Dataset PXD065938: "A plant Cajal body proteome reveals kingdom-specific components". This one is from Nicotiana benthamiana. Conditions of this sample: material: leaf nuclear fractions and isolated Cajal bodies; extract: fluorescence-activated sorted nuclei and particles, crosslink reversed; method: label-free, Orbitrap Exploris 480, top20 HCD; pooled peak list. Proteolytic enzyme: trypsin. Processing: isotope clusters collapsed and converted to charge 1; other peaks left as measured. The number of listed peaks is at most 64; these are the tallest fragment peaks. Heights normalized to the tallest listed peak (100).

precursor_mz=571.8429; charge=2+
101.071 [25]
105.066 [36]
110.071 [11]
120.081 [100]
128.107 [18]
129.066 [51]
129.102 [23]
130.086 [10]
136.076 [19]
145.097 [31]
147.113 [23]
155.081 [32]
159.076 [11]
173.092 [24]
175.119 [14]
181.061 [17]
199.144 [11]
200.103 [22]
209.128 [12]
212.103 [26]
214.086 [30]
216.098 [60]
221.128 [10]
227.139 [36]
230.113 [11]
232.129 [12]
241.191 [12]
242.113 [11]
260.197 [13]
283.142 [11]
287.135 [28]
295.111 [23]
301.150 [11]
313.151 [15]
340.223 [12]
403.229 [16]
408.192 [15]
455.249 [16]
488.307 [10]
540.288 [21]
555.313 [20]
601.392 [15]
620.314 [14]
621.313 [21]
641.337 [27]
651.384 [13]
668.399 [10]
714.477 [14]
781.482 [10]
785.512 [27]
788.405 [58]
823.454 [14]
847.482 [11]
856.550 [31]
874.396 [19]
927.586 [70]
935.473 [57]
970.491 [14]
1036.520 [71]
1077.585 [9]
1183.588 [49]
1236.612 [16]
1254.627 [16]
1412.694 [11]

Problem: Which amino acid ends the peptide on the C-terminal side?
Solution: Lysine, K.

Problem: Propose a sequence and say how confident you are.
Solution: SQAAAILVELK
Estimated probability: 99%

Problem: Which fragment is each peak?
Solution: y1 (147.11), y2 (260.20), y4 (488.31), y5 (601.39), y6 (714.48), y7 (785.51), y8 (856.55), y9 (927.59), b2 (216.10), b3 (287.14), y1-H2O (129.10), y1-NH3 (130.09), Imm-Q (101.07)

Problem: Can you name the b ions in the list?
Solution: b2 and b3.

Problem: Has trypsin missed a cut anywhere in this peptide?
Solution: None were missed.